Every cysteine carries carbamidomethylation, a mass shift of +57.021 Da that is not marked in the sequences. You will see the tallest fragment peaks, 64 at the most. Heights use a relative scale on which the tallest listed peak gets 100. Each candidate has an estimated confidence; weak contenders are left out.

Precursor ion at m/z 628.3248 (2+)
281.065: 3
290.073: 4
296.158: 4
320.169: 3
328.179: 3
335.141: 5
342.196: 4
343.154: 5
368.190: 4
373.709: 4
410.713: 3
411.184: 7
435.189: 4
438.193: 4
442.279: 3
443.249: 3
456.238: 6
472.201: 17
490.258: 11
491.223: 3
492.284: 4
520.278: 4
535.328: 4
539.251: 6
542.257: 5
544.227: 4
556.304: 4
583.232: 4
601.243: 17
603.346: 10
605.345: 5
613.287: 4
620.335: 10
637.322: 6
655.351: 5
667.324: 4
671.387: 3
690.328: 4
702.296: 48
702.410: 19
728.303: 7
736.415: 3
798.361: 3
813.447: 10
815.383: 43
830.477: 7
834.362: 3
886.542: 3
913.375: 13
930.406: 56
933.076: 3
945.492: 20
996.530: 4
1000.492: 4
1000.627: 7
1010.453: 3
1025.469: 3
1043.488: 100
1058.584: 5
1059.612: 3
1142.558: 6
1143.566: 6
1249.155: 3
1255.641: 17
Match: LVLDLTEHCR
Chance of being right: 99%
Modified residues: only the fixed ones
Monoisotopic mass: 1254.6391 Da
Bonds covered: 7 of 9
From protein: Thioredoxin domain-containing protein 16 (Txndc16, Q7TN22)
Position in protein: 219-228
Species: Mus musculus
Observed mass: 1254.635 Da
What each peak is:
  472.20 y_3
  601.24 y_4
  702.30 y_5
  815.38 y_6
  930.41 y_7
  1043.49 y_8
  1142.56 y_9
  583.23 y_4-H2O
  798.36 y_6-NH3
  913.38 y_7-NH3
  1025.47 y_8-H2O
  1255.64 parent
  443.25 internal-LDLT
  1143.57 y_9 iso1

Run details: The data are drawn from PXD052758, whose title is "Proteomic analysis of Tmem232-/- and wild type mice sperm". The sample was sourced from Mus musculus. Experimental condition: material: sperm from caudal epididymis; time: 8 weeks old; multiplexed genotypes: Tmem232 knockout and wild type. Digestion protease: trypsin. Measured on timsTOF Pro. Fragments with a clear isotope pattern were recalculated as singly charged ions.